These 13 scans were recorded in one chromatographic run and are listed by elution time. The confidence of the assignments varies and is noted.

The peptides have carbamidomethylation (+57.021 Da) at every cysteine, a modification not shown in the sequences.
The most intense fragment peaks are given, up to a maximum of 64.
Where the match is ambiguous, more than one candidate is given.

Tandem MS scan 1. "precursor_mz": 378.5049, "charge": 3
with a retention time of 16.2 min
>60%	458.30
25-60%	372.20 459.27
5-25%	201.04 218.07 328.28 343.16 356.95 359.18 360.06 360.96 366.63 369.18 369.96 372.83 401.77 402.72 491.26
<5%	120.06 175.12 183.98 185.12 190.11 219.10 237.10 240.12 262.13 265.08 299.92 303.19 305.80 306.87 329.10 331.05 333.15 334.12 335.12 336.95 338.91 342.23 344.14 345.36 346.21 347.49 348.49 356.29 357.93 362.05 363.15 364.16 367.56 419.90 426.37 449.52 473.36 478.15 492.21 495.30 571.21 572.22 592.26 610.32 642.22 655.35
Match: not identified

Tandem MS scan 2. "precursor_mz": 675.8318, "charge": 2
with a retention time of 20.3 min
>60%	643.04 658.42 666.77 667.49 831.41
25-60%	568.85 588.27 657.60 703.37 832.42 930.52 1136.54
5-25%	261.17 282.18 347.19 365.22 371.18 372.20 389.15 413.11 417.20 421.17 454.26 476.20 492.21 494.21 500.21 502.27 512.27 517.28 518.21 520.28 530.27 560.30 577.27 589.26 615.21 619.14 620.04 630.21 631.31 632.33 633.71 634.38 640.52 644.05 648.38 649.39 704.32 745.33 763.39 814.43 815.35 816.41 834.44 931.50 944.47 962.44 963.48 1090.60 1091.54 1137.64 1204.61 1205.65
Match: unknown

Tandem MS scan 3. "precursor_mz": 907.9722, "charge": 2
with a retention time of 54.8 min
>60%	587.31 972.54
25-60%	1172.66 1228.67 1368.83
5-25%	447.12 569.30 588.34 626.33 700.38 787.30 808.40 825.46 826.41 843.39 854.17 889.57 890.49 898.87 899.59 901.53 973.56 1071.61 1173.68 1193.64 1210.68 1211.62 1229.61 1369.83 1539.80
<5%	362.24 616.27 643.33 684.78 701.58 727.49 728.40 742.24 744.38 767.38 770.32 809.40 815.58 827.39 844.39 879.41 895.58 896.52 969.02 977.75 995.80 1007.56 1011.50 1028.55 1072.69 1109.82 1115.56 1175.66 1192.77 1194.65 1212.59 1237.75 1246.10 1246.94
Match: unassigned

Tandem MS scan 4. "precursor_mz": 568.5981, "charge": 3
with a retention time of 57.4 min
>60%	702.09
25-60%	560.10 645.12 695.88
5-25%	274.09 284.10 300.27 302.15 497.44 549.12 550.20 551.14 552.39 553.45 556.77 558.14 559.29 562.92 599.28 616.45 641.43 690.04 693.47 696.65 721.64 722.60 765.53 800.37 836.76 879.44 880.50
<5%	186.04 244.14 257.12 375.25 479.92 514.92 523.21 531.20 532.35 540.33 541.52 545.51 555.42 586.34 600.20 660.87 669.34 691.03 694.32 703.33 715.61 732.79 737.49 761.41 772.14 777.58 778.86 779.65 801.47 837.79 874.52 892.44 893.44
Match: DWNGLGTSVM[Oxidation]EVSHR (low, 60%)
Peak assignments: 274.09 a2, 284.10 b2-H2O, 302.15 b2, 560.10 y10++, 562.92 parent-H2O+++, 586.34 b5, 616.45 y11++, 645.12 y12++, 702.09 y13++

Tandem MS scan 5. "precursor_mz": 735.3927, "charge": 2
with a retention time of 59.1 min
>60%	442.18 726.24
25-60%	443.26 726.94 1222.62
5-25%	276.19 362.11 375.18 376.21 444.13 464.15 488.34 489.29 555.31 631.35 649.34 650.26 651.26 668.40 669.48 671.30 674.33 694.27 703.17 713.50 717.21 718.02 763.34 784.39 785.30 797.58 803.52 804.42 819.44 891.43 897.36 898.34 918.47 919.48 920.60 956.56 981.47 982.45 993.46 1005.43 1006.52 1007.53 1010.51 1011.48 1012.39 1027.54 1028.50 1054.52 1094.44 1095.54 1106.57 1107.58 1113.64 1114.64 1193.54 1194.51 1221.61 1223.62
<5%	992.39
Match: no reliable match

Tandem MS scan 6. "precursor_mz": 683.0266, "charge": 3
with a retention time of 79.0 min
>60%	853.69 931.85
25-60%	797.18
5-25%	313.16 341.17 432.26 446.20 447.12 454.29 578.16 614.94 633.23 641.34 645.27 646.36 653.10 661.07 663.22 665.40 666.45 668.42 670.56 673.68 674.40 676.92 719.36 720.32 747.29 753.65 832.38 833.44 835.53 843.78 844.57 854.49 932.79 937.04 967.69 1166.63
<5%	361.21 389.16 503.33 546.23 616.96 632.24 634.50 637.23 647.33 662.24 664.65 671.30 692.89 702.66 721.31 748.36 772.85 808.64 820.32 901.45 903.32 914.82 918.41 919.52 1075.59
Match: unassigned

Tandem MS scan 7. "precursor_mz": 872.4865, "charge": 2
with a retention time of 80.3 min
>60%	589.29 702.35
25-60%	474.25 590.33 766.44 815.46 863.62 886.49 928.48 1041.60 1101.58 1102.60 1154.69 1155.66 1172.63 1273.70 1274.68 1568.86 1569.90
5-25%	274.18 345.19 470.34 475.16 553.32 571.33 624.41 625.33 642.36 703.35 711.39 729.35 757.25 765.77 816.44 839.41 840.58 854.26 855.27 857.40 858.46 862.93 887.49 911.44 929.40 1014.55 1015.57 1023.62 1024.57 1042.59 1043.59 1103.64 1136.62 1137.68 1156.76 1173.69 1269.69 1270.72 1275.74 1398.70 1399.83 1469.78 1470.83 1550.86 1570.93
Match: no confident match

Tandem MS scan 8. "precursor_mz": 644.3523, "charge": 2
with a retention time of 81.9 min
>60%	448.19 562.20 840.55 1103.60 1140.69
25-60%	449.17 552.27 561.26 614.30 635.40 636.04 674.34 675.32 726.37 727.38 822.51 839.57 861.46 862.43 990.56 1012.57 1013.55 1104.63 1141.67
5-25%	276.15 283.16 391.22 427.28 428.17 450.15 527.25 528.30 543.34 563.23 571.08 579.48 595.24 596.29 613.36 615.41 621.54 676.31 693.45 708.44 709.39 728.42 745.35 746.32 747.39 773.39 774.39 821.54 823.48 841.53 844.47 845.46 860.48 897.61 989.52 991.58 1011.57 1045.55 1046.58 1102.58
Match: none found

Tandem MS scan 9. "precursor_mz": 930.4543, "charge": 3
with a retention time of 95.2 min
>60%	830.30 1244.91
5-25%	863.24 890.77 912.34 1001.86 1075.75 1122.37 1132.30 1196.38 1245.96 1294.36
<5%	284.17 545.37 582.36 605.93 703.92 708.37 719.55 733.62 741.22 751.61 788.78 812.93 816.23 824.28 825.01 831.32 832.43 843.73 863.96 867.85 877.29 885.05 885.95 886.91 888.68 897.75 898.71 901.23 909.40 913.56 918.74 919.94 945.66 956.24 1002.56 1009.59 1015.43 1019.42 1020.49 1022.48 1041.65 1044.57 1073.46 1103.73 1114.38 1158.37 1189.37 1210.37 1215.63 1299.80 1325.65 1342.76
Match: TTVPQIFIDAQHIGGCDDLYALDAR (very high, 99%)
Calculated mass: 2788.3490 Da; Precursor mass error: -2.9 ppm; Intensity explained: 64%
Peak assignments: 545.37 y5, 708.37 y6, 830.30 y22+++, 863.24 y23+++, 890.77 y24-H2O+++, 945.66 y17++, 1015.43 b9, 1041.65 b19++, 1075.75 y19++, 1132.30 y20++, 1244.91 y22++, 1294.36 y23++, 1325.65 y12

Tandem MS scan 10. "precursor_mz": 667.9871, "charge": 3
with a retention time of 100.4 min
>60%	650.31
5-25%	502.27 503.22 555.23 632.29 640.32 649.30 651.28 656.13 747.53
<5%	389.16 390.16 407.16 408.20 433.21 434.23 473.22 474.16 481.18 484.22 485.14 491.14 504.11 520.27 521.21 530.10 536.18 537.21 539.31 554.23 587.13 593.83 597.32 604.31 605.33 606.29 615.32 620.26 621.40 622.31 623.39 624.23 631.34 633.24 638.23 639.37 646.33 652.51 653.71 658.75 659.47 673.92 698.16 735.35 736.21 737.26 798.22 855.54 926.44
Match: EYDTFCGAIDKLEAELK (high, 95%)
Calculated mass: 2000.9401 Da; Precursor mass error: -0.3 ppm; Intensity explained: 44%
Peak assignments: 389.16 y3, 390.16 b3-H2O, 491.14 b4-H2O, 593.83 y11++, 650.31 b11++, 656.13 b5, 673.92 y12++, 747.53 y13++

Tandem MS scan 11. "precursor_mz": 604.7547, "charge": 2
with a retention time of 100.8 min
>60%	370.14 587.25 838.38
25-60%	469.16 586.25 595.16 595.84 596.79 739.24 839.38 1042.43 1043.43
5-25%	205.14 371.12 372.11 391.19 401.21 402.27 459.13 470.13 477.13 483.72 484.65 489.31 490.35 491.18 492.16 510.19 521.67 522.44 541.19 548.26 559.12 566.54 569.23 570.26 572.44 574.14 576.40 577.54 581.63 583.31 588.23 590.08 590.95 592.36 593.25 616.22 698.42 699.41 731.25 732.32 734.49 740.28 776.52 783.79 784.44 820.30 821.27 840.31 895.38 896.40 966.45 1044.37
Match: unidentified

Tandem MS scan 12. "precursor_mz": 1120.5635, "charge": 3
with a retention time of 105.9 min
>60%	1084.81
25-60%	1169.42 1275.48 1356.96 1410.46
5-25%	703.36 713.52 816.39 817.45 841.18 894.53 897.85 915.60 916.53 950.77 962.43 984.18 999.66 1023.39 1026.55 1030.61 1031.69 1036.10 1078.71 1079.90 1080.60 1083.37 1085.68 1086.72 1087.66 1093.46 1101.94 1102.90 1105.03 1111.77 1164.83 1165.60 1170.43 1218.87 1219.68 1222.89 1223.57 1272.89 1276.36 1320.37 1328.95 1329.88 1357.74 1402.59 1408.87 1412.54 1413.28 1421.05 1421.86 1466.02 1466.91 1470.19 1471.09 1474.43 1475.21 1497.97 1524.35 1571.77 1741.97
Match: no confident match

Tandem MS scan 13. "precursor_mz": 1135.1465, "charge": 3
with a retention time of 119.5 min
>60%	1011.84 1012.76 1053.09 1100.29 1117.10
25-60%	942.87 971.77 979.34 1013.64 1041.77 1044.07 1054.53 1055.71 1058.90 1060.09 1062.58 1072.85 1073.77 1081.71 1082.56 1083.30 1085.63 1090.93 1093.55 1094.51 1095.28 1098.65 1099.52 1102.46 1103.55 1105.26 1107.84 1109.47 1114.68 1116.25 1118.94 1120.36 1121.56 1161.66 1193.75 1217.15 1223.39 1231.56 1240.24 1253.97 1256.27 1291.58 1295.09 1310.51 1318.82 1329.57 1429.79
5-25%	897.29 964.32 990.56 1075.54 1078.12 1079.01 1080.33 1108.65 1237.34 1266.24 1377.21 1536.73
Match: not identified

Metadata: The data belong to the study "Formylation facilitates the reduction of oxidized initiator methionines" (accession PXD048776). Organism(s): Escherichia coli. The proteins underwent trypsin digestion. Fragmented by CID. The fragment scans are low resolution (about ±0.5 m/z).